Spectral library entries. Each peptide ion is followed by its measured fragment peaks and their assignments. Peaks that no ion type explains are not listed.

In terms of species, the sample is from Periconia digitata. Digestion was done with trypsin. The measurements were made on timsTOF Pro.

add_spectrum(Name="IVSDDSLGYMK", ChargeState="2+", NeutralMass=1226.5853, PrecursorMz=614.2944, mz=[373.169,498.232,611.323,813.373,1015.434,1114.497], I=[4,14,4,11,100,20], ion=["internal DSLG","y4","y5","y7","y9","y10"])
Confidence in the match: high, 99%

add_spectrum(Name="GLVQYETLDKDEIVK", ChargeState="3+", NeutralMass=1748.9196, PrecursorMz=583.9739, mz=[391.192,486.249,488.297,603.328,731.423,731.861,732.363,781.393,846.451,959.539,1060.576,1171.609,1189.638,1334.654,1352.682,1480.748,1579.806], I=[1,1,2,2,3,11,33,1,3,4,7,4,13,5,49,87,100], ion=["internal VQY","internal KDEI","y4","y5","y6","y12-H2O²⁺","y12-NH3²⁺","y13-H2O²⁺","y7","y8","y9","y10-H2O","y10","y11-H2O","y11","y12","y13"])
Confidence in the match: high, 99%

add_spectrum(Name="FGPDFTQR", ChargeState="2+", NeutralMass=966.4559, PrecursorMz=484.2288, mz=[213.085,360.154,401.694,404.223,475.718,533.275,551.289,666.314,763.364,803.365,820.389,967.456], I=[2,2,4,8,2,3,32,80,100,2,88,7], ion=["internal PD","internal PDF","y7-H2O²⁺","y3","prec-NH3²⁺","y4-H2O","y4","y5","y6","y7-NH3","y7","prec"])
Confidence in the match: high, 99%

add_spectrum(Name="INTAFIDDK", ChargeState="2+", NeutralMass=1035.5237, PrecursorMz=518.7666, mz=[228.135,490.249,509.767,530.259,637.313,708.353,809.400,905.432,906.421,923.443], I=[3,20,4,5,41,47,100,54,7,66], ion=["b2","y4","prec-H2O²⁺","b5-NH3","y5","y6","y7","y8-H2O","y8-NH3","y8"])
Confidence in the match: high, 99%

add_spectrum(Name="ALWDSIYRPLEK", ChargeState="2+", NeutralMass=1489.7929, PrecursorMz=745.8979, mz=[642.381,645.340,668.343,686.345,710.380,805.469,918.538,1005.511,1120.598,1306.689,1490.788], I=[2,2,2,3,2,4,3,9,2,14,100], ion=["y5","y10-NH3²⁺","b6-H2O","b6","y11²⁺","y6","y7","b8","y9","y10","prec"])
Confidence in the match: high, 99%